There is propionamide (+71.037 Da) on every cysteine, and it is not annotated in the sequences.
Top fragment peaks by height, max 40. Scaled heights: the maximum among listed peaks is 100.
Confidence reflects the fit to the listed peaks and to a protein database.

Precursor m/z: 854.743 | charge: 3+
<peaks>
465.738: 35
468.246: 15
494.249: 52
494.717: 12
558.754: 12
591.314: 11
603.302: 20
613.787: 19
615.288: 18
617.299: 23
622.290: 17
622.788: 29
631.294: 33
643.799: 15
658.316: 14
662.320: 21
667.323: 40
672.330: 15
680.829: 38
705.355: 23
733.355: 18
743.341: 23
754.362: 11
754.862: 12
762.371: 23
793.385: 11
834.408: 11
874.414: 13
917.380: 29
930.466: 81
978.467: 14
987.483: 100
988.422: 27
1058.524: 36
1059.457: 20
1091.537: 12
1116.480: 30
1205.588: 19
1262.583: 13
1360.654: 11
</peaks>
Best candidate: QAFTDVATGSLGQGLGAACGM(ox)AYTGK
Probability: 99%
Close rivals: n/a
Modifications: oxidation on M21; Chemical formula: C108H172N30O38S2; Theoretical neutral mass: 2561.1890 Da; Bonds covered: 13 of 25; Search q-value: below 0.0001; Source protein: Transketolase (TKT, P29401); Taxon: Homo sapiens; Neutral mass: 2561.207 Da; Stretches of unproven order: Q1-V6, G9-S10, G12-Q13, G20-A22, Y23-K26
Peak assignments:
  1116.480 y11
  917.380 y8
  988.422 y9
  743.341 y7
  705.355 a7
  662.320 b6
  1059.457 y10
  615.288 y12^2
  733.355 b7
  643.799 y13^2
  468.246 y4
  978.467 b10
  1091.537 b11
  494.717 y9^2
  558.754 y11^2
  834.408 b8

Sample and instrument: Taxon: Homo sapiens. Pathological Tau was isolated from post-mortem brains of people with different tauopathies (Alzheimer disease, familial AD, chronic traumatic encephalopathy, corticobasal degeneration, Pick's disease, progressive supranuclear palsy, dementia with Lewy bodies) and healthy controls to map disease-specific post-translational modifications. This subset holds data-dependent acquisition runs of sarkosyl-insoluble Tau fractions from Alzheimer disease and chronic traumatic encephalopathy cases. Conditions of this sample: material: cerebral cortex; clinical group: chronic traumatic encephalopathy; extract: sarkosyl-insoluble fraction. Proteins were digested with trypsin. Acquired on timsTOF Pro.